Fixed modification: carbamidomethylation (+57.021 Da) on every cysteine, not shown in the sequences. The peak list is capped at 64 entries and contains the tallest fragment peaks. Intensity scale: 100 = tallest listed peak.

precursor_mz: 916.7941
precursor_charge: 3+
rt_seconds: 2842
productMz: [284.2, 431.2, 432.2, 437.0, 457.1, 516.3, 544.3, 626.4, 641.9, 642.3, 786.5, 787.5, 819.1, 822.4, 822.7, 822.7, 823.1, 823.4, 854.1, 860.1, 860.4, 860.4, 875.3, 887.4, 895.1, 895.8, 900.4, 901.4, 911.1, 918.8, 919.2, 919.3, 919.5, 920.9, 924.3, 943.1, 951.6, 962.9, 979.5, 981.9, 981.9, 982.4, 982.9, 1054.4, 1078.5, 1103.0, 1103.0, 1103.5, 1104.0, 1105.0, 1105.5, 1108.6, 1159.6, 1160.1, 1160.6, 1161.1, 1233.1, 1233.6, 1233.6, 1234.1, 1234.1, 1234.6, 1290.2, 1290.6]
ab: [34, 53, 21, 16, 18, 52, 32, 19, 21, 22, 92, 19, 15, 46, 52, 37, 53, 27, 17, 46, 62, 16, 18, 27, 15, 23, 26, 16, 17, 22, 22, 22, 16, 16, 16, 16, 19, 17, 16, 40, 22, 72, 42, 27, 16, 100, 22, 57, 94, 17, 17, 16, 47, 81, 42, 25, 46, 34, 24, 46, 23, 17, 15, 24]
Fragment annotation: 1054.4 = y8, 900.4 = y15++, 982.4 = y16++, 1103.0 = y17++, 1160.1 = y18++, 1233.1 = y19++, 822.7 = y19+++, 860.4 = y20+++, 284.2 = b3, 431.2 = b4, 544.3 = b5, 786.5 = b6, 911.1 = parent-H2O+++, 432.2 = b4 isotope, 787.5 = b6 isotope
Leading candidate: GILFIK(+114.04)YPIEHGIVTNWDDM(+15.99)EK
How sure: 85%
Alternative assignments: none found
Mods: a diglycine remnant of ubiquitin on K6 and oxidation on M20 | Precursor error: -0.9 ppm | Share of listed intensity explained: 36% | Cleavages seen: 7 of 21

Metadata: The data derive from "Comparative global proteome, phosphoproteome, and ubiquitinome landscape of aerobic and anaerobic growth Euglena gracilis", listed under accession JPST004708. Organism(s): Euglena gracilis. Sample details: strain: NIES-48; material: cells; treatment: anaerobic (sealed, dark, no shaking, 2 days); medium: nitrogen-free modified Cramer-Myers medium pH 3.5; extract: K-epsilon-GG ubiquitin remnant peptide enrichment; method: timsTOF HT, 60 min gradient, DDA. Peptides were produced with trypsin as the protease. The fragment scans are low resolution (about ±0.5 m/z).